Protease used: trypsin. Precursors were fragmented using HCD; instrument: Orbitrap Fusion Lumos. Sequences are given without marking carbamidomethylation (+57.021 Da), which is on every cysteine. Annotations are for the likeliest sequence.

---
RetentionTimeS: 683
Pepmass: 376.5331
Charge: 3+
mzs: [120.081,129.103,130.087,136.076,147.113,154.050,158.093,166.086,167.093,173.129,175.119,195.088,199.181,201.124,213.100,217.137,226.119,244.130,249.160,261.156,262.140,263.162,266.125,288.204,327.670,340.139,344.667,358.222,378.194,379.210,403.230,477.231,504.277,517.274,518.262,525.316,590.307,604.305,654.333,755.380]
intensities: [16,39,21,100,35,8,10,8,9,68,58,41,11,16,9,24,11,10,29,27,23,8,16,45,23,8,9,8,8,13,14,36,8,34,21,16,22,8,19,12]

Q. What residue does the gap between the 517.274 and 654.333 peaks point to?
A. Gap of 137.059 observed, consistent with residue mass 137.059 for histidine (H).

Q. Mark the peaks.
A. 175.119 y(1) +R; 403.230 y(3) +LD; 517.274 y(4) +N; 654.333 y(5) +H; 327.670 y(5)++; 755.380 y(6) +T; 378.194 y(6)++; 201.124 b(2) +TV; 158.093 y(1)-NH3; 173.129 a(2)

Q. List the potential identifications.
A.
1) TVATTHNLDR | very strong, 98%

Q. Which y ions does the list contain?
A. y1, y3, y4, y5 and y6.

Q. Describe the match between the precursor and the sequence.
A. The theoretical m/z is 376.5316, which gives an error of +3.9 ppm.

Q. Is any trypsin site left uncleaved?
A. None were missed.

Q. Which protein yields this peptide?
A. Phosphoglucomutase (Moth_0221, Q2RLY3), residues 292 to 301 (not unique: other genes encoding it, 1).